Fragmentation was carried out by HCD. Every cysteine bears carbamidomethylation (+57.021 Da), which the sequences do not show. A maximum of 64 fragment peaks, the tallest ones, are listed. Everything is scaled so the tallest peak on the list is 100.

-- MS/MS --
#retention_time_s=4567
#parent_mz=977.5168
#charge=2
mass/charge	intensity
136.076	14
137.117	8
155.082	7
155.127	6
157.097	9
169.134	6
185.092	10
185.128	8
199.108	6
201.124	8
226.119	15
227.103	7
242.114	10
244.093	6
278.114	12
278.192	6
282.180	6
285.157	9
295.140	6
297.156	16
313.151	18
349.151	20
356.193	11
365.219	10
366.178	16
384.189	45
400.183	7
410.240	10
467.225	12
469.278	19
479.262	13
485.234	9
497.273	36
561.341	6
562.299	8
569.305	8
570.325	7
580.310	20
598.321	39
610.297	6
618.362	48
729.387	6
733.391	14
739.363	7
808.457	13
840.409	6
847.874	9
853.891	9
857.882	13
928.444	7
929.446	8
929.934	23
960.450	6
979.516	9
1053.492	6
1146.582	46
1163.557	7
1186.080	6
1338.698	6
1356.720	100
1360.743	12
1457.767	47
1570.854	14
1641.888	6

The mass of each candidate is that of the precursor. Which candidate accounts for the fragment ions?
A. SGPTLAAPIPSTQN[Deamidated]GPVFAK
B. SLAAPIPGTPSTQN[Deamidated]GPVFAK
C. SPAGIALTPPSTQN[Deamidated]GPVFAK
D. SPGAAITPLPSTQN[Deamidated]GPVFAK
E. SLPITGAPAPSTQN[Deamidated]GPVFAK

D
Count the b and y ions that match: 9 for A, 7 for B, 12 for C, 17 for D and 7 for E.

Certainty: confident
Interpreted peaks:
155.082: int(PG)
157.097: a2
185.092: b2
185.128: int(AI)
199.108: int(TP)
201.124: y2-NH3
226.119: int(PGA)
242.114: b3
244.093: int(QN[Deamidated])
285.157: a4
295.140: b4-H2O
297.156: int(PGAA)
313.151: b4
356.193: a5
365.219: y3
366.178: b5-H2O
384.189: b5
410.240: int(PGAAI)
469.278: a6
479.262: b6-H2O
497.273: b6
561.341: y5
570.325: a7
580.310: b7-H2O
598.321: b7
618.362: y6
729.387: y14(2+)
733.391: y7
808.457: b9
1146.582: y11
1338.698: y13-H2O
1356.720: y13
1457.767: y14
1570.854: y15
1641.888: y16